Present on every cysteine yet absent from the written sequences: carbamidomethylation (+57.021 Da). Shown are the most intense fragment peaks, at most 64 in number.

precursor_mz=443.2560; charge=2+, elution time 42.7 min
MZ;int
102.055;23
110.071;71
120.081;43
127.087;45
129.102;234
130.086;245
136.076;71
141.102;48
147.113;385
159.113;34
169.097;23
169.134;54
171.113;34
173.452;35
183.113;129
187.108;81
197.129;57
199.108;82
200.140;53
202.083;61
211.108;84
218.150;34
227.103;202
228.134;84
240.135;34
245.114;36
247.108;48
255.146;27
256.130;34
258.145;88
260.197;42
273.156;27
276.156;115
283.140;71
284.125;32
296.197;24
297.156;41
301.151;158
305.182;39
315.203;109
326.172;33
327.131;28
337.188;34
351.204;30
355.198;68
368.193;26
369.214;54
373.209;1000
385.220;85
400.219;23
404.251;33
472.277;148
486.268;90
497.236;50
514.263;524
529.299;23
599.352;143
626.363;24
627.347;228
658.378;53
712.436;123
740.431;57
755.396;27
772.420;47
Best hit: INSVVPEK
Confidence: secure, 99%
Modifications: none
Chemical formula: C39H68N10O13
Calculated mass: 884.4967 Da
Explained intensity: 59%
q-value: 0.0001
Protein: LytR/CpsA/Psr regulator C-terminal domain-containing protein (HMPREF0397_1146, D5RD61)
Organism: Fusobacterium nucleatum
Residues whose order the peaks leave open: S3-V4
Peaks accounted for:
| m/z | ion |
|---|---|
| 147.113 | y1 |
| 276.156 | y2 |
| 373.209 | y3 |
| 472.277 | y4 |
| 658.378 | y6 |
| 772.420 | y7 |
| 228.134 | b2 |
| 129.102 | y1-H2O |
| 130.086 | y1-NH3 |
| 258.145 | y2-H2O |
| 355.198 | y3-H2O |
| 755.396 | y7-NH3 |
| 211.108 | b2-NH3 |
| 297.156 | b3-H2O |
| 200.140 | a2 |
| 159.113 | int(SV-CO) |
| 169.097 | int(SV-H2O) |
| 169.134 | int(VP-CO) |
| 187.108 | int(SV) |
| 197.129 | int(VP) |
| 199.108 | int(PE-CO) |
| 202.083 | int(NS) |
| 227.103 | int(PE) |
| 283.140 | int(NSV-H2O) |
| 296.197 | int(VVP) |
| 301.151 | int(NSV) |
| 326.172 | int(VPE) |
| 400.219 | int(NSVV) |
| 102.055 | E immonium |
Likely co-fragmented peptide: RVEEILK [z=2] - y2 260.197, b3 385.220, b4 514.263, b5 627.347, b6 740.431

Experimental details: The biological material was derived from Fusobacterium nucleatum subsp. nucleatum ATCC 23726. Conditions of this sample: strain: ATCC 23726; material: cells; genome: NZ_CP028109.1. Digestion protease: trypsin. Acquisition details: instrument Orbitrap Fusion, fragmentation HCD.